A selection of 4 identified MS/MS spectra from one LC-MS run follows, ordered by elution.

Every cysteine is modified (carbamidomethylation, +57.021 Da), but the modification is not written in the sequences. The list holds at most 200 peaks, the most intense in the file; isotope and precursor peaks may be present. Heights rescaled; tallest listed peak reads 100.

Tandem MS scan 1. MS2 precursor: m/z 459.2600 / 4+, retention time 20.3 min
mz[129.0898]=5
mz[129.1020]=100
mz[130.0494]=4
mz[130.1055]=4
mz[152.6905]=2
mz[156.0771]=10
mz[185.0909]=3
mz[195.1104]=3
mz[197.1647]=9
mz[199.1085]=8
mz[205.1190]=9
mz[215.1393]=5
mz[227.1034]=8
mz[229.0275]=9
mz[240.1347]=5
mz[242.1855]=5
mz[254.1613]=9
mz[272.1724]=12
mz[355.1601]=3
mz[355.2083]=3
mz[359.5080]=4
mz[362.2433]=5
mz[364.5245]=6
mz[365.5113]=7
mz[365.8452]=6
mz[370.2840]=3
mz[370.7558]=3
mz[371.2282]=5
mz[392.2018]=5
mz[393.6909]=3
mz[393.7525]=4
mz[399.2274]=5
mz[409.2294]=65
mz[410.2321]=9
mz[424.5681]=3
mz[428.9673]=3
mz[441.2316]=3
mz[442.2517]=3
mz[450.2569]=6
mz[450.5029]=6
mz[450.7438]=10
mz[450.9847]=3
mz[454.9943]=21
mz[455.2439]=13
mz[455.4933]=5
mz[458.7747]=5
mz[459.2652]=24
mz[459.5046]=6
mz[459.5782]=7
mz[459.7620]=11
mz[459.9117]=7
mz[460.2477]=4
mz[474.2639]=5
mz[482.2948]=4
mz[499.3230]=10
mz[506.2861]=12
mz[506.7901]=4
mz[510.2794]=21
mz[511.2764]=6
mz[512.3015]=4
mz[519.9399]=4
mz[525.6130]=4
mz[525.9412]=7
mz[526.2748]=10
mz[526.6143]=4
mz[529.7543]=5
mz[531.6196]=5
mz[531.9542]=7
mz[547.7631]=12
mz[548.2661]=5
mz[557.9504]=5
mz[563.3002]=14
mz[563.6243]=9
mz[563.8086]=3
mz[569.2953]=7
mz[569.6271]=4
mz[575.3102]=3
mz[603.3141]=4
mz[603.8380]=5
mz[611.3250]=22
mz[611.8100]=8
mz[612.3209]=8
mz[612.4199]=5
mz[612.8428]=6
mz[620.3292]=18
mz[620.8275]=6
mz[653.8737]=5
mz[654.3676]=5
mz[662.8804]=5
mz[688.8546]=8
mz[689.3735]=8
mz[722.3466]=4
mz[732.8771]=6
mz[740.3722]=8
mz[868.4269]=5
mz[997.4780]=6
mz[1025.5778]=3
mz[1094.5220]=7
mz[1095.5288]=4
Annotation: y3 (409.2294), y5 (611.3250), y4 (510.2794), parent-NH3^4 (454.9943), parent-NH3^4 isotope (455.2439), y9^2 (547.7631), y1 (156.0771), b4 (499.3230), y3 isotope (410.2321), y3^2 (205.1190), y6 (740.3722), y10^2 (611.8100), y9 (1094.5220), y13^3 isotope (531.9542), y9^3 (365.5113), y12^2 (732.8771), y8 (997.4780), y9^3 isotope (365.8452), y7 (868.4269), b10-NH3^2 (603.8380), b2 (242.1855), y13^3 (531.6196), b11-H2O^2 (653.8737), b11^2 (662.8804), b6-NH3^2 (362.2433), b5 (612.4199), y3-NH3 (392.2018), y9^2 isotope (548.2661), int IKE (371.2282), parent-NH3^4 2nd isotope (455.4933), b4-NH3 (482.2948), y9 isotope (1095.5288), y6-H2O (722.3466), int PEQ (355.1601), b6^2 (370.7558), b3 (370.2840), b11^3 (442.2517), int TPR (355.2083)
Assignment: KIKELKPEQETTPRH
Estimated confidence: 99%
Could also be: none in contention
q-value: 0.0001; From protein: Band 4.1-like protein 1 (EPB41L1, Q9H4G0); Residues the ladder does not order: K1-I2, P13-R14

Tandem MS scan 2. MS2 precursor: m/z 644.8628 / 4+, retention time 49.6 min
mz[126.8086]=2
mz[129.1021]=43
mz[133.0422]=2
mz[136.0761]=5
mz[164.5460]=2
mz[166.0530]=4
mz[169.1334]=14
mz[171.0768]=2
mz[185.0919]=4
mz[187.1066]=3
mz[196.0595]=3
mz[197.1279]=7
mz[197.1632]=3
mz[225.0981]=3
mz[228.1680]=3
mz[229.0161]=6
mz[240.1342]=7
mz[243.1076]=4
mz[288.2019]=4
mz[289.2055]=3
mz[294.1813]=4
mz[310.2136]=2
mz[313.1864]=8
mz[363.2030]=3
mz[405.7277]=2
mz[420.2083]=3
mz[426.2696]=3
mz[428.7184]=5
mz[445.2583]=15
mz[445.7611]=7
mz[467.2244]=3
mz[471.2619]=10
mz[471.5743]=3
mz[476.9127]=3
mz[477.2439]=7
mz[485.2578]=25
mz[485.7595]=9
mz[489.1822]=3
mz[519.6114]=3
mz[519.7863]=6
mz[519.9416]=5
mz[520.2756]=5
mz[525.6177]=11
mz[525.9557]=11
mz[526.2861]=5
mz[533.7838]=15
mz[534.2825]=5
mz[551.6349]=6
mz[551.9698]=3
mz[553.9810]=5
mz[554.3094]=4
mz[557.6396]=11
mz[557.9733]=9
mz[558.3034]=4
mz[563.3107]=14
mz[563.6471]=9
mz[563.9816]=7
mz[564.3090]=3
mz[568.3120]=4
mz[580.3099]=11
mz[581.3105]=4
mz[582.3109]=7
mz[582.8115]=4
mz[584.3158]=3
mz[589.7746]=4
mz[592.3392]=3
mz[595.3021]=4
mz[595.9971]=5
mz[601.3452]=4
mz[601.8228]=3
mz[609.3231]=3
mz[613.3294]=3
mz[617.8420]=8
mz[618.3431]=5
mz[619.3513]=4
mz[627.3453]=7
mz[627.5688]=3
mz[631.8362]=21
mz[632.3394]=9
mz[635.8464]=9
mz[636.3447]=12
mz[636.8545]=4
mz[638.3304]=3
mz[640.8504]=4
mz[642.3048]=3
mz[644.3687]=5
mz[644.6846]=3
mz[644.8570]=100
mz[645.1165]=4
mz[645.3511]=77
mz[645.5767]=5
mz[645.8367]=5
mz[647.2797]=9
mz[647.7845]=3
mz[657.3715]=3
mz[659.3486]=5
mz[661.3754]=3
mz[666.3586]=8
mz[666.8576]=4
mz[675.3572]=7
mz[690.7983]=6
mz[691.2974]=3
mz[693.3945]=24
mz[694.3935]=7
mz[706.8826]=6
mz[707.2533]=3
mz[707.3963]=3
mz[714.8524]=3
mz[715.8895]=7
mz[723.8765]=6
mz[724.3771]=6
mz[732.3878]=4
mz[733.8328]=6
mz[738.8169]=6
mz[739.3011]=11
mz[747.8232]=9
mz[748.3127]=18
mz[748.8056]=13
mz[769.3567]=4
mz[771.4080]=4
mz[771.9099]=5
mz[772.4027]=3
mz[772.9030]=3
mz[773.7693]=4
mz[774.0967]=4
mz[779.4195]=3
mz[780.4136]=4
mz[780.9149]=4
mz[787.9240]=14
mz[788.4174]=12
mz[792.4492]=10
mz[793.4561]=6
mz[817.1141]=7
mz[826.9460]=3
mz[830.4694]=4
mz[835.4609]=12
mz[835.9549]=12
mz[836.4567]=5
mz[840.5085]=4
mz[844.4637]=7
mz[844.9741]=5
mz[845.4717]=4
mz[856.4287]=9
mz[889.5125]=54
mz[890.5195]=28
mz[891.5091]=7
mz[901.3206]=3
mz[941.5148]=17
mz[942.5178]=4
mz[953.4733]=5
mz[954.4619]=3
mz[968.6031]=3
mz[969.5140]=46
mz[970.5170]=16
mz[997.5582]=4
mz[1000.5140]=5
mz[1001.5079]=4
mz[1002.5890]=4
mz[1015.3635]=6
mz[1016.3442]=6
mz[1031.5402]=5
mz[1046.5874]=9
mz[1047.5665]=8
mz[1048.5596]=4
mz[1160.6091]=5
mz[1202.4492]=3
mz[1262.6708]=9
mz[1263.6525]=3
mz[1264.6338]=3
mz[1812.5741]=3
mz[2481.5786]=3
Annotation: y7 (889.5125), y7 isotope (890.5195), y5 (693.3945), b10^2 (631.8362), y7^2 (445.2583), b13^2 (787.9240), b9^2 (563.3107), b14-H2O^2 (835.4609), b13^3 isotope (525.9557), b13^3 (525.6177), y4 (580.3099), y6 (792.4492), b10^2 isotope (632.3394), y17^2 (1046.5874), b10 (1262.6708), int PSK (313.1864), y5 isotope (694.3935), b14^2 (844.4637), y7^2 isotope (445.7611), b2-H2O (240.1342), b12^2 (723.8765), b12^2 isotope (724.3771), y6 isotope (793.4561), b13^3 2nd isotope (526.2861), Imm-Y (136.0761), y4 isotope (581.3105), y19^3 (773.7693), b8 (997.5582), y8 (1002.5890), y19^3 isotope (774.0967), b13-NH3^2 (779.4195), b5 (613.3294), y3 (467.2244), int PSKI (426.2696), int IPV (310.2136)
Assignment: KEVQQIRDQHPSKIPVIIERY
Estimated confidence: 99%
Could also be: none in contention
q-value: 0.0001; From protein: Microtubule-associated protein 1 light chain 3 alpha (MAP1LC3A, Q9H492); Residues the ladder does not order: K1-E2, V3-Q4, I6-D8, P11-S12, E19-Y21

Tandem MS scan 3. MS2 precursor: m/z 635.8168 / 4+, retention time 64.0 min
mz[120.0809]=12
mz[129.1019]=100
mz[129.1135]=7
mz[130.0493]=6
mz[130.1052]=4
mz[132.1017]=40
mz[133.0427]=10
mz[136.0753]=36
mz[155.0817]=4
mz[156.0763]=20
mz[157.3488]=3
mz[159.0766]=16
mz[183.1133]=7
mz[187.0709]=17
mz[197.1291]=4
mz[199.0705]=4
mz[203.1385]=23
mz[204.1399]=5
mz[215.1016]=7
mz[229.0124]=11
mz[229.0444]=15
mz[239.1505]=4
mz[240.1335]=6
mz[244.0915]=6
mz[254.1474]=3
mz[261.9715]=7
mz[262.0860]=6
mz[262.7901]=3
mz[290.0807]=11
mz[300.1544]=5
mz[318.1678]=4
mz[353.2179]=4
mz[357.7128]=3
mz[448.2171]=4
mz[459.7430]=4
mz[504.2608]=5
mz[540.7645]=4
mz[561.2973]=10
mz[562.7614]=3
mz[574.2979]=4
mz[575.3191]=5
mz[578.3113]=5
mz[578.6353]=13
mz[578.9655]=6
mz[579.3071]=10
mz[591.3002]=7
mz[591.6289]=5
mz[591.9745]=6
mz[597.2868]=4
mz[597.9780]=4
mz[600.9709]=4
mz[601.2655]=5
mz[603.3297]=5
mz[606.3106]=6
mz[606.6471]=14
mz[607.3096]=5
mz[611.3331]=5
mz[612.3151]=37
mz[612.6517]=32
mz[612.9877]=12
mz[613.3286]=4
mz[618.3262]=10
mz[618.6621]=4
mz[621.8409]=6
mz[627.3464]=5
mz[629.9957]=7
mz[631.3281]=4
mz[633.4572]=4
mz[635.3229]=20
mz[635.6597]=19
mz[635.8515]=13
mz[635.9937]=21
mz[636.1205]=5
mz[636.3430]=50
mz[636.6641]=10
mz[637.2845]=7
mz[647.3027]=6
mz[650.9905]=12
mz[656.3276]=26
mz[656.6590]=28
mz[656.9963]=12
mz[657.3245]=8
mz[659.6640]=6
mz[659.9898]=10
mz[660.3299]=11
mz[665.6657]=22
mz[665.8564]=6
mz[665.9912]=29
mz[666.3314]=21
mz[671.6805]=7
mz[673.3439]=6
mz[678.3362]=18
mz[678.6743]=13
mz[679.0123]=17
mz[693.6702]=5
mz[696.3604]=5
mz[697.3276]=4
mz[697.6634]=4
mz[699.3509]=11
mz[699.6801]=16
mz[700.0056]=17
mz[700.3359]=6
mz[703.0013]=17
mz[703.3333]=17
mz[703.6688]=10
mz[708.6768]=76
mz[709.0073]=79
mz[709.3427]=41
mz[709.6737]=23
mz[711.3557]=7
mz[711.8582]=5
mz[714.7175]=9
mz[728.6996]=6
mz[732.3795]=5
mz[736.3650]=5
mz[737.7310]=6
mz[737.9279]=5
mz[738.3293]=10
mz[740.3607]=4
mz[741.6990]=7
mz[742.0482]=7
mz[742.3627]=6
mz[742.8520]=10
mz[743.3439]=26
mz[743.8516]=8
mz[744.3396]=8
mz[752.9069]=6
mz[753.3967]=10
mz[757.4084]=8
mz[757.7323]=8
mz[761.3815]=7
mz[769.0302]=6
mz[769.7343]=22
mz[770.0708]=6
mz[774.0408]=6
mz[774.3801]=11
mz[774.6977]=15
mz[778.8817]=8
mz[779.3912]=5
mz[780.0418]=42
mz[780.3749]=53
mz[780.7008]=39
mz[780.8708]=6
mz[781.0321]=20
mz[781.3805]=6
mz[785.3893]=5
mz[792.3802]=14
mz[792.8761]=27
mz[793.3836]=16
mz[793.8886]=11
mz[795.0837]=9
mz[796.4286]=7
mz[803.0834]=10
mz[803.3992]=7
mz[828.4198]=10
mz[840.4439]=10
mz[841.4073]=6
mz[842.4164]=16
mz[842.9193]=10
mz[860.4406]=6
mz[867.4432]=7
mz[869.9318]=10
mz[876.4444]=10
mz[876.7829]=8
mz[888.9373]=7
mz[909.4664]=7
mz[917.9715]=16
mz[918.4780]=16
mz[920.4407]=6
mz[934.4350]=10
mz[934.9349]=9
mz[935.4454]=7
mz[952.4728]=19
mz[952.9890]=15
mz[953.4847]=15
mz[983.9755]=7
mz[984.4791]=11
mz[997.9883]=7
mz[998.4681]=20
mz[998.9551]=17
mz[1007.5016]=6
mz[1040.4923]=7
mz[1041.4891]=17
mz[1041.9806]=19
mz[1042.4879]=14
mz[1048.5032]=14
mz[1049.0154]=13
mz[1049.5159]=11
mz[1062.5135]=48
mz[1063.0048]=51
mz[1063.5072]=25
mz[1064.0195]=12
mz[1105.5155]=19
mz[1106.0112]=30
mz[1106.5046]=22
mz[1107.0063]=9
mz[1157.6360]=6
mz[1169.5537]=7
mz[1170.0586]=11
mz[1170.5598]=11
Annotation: b17^3 isotope (709.0073), b17^3 (708.6768), b19^3 isotope (780.3749), b17^2 (1062.5135), b19^3 (780.0418), b17^3 2nd isotope (709.3427), y1 (132.1017), b15^3 (612.3151), Imm-Y (136.0753), b15^3 isotope (612.6517), y16^3 isotope (656.6590), y16^3 (656.3276), b17^3 3rd isotope (709.6737), y2 (203.1385), b16^3 (665.6657), b15^2 (917.9715), b15^2 isotope (918.4780), b14^3 (578.6353), b15^3 2nd isotope (612.9877), y16^3 2nd isotope (656.9963), b2-H2O^2 (120.0809), b19^2 isotope (1170.0586), y16^2 isotope (984.4791), b19^2 2nd isotope (1170.5598), Imm-C(cam) (133.0427), y16^3 3rd isotope (657.3245), b14^2 (867.4432), y16^2 (983.9755), b18^3 (741.6990), b19^2 (1169.5537), b15-NH3^2 (909.4664), Imm-R (129.1135), b16^2 (997.9883), y8 (920.4407), b14^3 isotope (578.9655), b2-NH3 (240.1335), y3-H2O (300.1544), y2 isotope (204.1399), y3 (318.1678), b2-H2O (239.1505)
Assignment: KQESTEYRRQVQSLTCEVDAL
Estimated confidence: 90%
Could also be: none in contention
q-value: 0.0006; From protein: Vimentin (VIM, P08670); Residues the ladder does not order: K1-T5, E6-S13

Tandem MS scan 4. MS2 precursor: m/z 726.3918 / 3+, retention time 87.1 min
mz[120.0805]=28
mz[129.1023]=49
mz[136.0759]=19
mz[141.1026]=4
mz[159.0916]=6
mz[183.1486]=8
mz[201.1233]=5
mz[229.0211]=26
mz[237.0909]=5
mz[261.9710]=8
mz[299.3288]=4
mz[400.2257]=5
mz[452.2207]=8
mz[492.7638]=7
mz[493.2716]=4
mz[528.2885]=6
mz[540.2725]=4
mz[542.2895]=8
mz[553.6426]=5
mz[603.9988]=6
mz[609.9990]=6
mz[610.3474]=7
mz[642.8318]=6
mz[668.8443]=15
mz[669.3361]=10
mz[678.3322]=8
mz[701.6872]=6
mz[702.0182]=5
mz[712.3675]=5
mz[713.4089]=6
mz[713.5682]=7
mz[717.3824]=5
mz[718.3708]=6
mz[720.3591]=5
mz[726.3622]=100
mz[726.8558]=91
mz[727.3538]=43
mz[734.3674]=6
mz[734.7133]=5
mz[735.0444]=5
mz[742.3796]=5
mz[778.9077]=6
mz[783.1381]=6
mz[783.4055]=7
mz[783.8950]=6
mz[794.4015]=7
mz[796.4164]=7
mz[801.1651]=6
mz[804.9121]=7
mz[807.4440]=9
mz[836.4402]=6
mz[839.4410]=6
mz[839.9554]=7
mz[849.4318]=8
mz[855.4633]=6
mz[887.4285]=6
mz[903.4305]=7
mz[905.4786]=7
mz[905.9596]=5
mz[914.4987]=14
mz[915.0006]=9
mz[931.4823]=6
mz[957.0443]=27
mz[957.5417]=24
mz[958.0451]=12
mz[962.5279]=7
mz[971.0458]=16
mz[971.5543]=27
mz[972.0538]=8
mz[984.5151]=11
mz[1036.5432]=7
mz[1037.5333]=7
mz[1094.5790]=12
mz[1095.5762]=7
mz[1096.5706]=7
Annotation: b17^2 isotope (971.5543), b17^2 (971.0458), b16^2 (914.4987), y10 (1094.5790), b8 (984.5151), b16^2 isotope (915.0006), y7 (807.4440), b9^2 (542.2895), b17^2 2nd isotope (972.0538), y10 isotope (1095.5762), b17-NH3^2 (962.5279), b18^2 (1036.5432), y10 2nd isotope (1096.5706), b8^2 (492.7638), b16-H2O^2 (905.4786), b7 (855.4633), y2 (237.0909)
Assignment: KNLRDIDEVSSLLRTSIMS
Estimated confidence: 90%
Could also be: none in contention
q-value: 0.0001; From protein: T-complex protein 1 subunit theta (CCT8, P50990); Residues the ladder does not order: K1-D7, S10-L12, L13-S16

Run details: The sample was prepared from Homo sapiens. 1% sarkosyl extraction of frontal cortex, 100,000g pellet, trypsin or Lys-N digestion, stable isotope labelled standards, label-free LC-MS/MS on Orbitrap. Conditions of this sample: material: frontal cortex; clinical group: Alzheimer's disease. The peptides come from proteins digested with Lys-N. Instrument and fragmentation method: Orbitrap Eclipse, HCD.